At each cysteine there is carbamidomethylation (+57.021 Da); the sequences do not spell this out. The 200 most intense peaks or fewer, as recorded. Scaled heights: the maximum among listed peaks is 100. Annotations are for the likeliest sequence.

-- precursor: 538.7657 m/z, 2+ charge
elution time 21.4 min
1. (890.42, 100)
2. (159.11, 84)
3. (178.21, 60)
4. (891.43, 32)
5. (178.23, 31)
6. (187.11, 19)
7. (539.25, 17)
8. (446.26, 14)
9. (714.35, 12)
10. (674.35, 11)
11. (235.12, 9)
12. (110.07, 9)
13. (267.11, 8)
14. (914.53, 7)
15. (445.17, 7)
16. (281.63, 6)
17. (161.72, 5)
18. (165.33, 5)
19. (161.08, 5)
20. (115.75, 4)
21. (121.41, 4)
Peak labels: 890.42 (y8); 159.11 (a2); 891.43 (y8 iso1); 187.11 (b2); 446.26 (y4); 674.35 (y6); 445.17 (int SENN)
Suggested sequence: SVSENNPTTK
Posterior probability: 90%
Modifications: none
Elemental formula: C43H73N13O19
Theoretical neutral mass: 1075.5146 Da
Mass error: +2.1 ppm
Intensity explained: 59%
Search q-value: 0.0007
Protein's organism: Macaca mulatta
Measured neutral mass: 1075.517 Da

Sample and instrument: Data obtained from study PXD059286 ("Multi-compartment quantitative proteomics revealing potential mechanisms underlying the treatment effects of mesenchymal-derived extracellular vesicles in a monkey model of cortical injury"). Biological source: Macaca mulatta. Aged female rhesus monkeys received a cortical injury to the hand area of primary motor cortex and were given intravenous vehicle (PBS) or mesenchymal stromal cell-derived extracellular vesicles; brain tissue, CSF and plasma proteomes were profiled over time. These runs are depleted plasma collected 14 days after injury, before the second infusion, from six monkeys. Conditions of this sample: material: depleted plasma; health: cortical injury of primary motor cortex; time: 14 days after injury (before second infusion). The peptides result from digestion with trypsin. Instrument used: Orbitrap Fusion Lumos. Fragmentation used: HCD.